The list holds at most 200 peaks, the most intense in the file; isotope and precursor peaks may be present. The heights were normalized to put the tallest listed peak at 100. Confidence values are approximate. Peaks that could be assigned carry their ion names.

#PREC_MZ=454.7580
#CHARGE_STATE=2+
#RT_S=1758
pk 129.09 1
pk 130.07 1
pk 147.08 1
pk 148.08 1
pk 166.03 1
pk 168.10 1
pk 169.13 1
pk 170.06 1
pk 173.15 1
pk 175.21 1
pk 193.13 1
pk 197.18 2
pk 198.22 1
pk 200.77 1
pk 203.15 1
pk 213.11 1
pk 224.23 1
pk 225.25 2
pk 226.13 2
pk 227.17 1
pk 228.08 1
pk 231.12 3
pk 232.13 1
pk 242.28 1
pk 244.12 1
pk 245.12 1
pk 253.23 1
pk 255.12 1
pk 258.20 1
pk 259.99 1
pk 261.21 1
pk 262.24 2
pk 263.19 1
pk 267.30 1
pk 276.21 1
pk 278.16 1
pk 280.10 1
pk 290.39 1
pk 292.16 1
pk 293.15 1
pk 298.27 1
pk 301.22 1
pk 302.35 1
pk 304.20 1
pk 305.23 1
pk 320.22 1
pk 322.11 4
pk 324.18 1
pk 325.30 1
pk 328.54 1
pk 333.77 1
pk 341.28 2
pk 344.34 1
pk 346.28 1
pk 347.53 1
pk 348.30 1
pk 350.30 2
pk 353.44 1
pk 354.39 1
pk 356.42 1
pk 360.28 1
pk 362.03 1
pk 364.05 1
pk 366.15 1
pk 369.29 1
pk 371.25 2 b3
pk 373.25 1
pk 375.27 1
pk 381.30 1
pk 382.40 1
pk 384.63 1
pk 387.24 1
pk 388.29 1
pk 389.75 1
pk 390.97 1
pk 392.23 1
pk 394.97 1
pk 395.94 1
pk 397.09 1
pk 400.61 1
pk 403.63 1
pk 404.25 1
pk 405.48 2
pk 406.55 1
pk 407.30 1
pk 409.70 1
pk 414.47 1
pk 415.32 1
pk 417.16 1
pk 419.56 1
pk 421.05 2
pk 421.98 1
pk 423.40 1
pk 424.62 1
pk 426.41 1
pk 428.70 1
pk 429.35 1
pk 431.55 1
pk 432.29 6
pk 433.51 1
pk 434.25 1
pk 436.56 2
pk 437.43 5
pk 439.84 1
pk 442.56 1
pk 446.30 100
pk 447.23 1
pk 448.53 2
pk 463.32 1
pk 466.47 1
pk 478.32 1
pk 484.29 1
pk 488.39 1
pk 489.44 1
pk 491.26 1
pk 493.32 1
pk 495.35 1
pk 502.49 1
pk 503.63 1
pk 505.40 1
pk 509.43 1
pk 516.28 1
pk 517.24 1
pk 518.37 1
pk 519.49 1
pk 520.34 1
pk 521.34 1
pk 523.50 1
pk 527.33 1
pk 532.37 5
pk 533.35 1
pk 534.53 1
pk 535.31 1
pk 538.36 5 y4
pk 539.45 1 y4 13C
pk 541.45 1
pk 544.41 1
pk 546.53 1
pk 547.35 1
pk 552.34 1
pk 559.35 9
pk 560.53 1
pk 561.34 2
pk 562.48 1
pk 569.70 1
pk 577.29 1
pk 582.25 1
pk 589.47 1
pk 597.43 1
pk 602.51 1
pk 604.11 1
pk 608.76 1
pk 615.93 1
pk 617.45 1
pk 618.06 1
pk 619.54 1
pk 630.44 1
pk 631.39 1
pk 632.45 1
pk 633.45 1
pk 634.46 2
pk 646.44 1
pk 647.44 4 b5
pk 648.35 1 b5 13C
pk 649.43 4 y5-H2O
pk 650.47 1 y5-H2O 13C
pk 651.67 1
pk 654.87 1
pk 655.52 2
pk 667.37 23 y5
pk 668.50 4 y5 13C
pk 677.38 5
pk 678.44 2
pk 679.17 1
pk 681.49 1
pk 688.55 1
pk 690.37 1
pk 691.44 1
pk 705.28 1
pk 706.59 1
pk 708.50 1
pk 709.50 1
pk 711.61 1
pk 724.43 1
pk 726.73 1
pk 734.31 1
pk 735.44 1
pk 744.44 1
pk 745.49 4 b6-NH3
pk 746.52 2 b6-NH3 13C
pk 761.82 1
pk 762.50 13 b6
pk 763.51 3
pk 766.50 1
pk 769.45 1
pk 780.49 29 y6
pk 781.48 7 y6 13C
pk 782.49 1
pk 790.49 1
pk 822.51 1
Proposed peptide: KIEYLDK
Certainty: 99%
PTMs: none; Molecular formula: C42H69N9O13; Calculated monoisotopic mass: 907.5015 Da; Precursor error: -0.0 ppm; Share of listed intensity explained: 28%; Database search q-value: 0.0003; Residues the ladder does not order: Y4-L5

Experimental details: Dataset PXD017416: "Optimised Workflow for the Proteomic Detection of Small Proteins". Sample origin: Bacillus subtilis subsp. subtilis str. 168. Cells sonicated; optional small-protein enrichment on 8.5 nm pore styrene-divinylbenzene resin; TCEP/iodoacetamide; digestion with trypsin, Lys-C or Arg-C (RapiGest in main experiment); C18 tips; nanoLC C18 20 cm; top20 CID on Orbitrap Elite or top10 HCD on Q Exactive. Conditions of this sample: strain: 168 trp+; material: cells; extract: trypsin digest; method: LTQ Orbitrap Elite, CID. The sample was digested using trypsin. Frag. method: CID. Expect fragment mass errors of up to 0.5 m/z.